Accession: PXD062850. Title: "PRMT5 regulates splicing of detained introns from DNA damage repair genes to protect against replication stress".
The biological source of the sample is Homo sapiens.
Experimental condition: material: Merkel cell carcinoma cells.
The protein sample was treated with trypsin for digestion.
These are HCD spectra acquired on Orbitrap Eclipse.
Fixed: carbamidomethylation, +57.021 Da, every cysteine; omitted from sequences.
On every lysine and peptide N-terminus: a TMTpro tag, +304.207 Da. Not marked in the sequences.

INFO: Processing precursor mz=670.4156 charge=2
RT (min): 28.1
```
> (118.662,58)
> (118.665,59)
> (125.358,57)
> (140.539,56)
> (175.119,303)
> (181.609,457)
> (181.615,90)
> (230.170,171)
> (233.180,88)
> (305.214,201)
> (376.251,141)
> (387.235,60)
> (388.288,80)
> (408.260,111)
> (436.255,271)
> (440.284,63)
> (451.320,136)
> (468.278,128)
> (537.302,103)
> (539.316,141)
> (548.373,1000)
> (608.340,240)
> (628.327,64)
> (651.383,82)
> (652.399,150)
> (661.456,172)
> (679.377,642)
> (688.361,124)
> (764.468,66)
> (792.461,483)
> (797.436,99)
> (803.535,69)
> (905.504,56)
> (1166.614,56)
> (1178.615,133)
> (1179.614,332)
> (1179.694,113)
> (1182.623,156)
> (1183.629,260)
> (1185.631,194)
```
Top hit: MTAALPK, probability 0.99
PTMs: only the fixed ones
Theoretical neutral mass: 1338.8190 Da
Protein match: Neuroendocrine convertase 1 (PCSK1, P29120)
Taxon: Homo sapiens
Neutral mass: 1338.817 Da
Order taken from the database: none
Ion assignments: 305.214 -> cleaved tag, 408.260 -> a1, 436.255 -> b1, 451.320 -> y1, 537.302 -> b2, 548.373 -> y2, 608.340 -> b3, 651.383 -> a4, 661.456 -> y3, 679.377 -> b4, 764.468 -> a5, 792.461 -> b5, 803.535 -> y5